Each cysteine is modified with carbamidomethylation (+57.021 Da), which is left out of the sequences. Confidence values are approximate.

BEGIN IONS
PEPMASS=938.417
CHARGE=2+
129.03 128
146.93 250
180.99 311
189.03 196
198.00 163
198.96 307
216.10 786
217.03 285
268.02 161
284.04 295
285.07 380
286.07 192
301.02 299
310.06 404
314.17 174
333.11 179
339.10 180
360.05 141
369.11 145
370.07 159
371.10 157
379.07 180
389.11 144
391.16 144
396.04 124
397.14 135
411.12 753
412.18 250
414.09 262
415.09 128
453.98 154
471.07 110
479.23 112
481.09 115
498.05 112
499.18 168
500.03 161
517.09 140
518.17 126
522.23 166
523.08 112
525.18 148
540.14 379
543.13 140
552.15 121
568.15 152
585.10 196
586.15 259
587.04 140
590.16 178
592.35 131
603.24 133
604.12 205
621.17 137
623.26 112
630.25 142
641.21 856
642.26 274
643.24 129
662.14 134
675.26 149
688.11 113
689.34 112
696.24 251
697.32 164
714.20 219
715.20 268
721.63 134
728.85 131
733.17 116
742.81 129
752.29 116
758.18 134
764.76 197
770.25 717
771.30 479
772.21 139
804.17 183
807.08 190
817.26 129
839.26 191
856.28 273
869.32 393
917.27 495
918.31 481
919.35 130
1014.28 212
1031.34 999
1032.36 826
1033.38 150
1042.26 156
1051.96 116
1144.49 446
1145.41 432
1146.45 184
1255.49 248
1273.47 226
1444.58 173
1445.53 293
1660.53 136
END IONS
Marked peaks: 146.93 [y(1)] | 310.06 [y(2)] | 411.12 [y(3)] | 540.14 [y(4)] | 641.21 [y(5)] | 770.25 [y(6)] | 917.27 [y(7)] | 1031.34 [y(8)] | 1144.49 [y(9)] | 1444.58 [y(12)] | 1660.53 [y(14)] | 216.10 [b(2)] | 604.12 [b(6)] | 129.03 [y(1)-18] | 752.29 [y(6)-18] | 1255.49 [y(10)-17] | 198.00 [b(2)-18] | 198.96 [b(2)-17] | 285.07 [b(3)-18] | 414.09 [b(4)-18] | 471.07 [b(5)-18] | 586.15 [b(6)-18] | 714.20 [b(7)-18] | 715.20 [b(7)-17] | 817.26 [a(8)] | 412.18 [y(3) iso1] | 642.26 [y(5) iso1] | 1032.36 [y(8) iso1]
Best hit: SQSEGDQINFETETYK
How sure: very strong
Molecular formula: C79H118N20O33; Theoretical neutral mass: 1874.8170 Da; Explained intensity: 45%; Cleavages seen: 12 of 15; Protein match: Aldehyde decarbonylase (Tery_2280, Q112R8); Location: 23-38; Measured neutral mass: 1874.819 Da; Residues whose order the peaks leave open: S1-Q2, S3-E4, G5-D6

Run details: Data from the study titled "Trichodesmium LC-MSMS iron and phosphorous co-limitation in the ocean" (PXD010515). Sample organism: Trichodesmium erythraeum IMS101. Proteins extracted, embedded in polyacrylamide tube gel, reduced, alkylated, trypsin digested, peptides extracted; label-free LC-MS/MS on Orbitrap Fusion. Conditions of this sample: strain: IMS101. The peptides come from proteins digested with trypsin. Recorded on Orbitrap Fusion. MS2 resolution: low (0.5 m/z tolerance).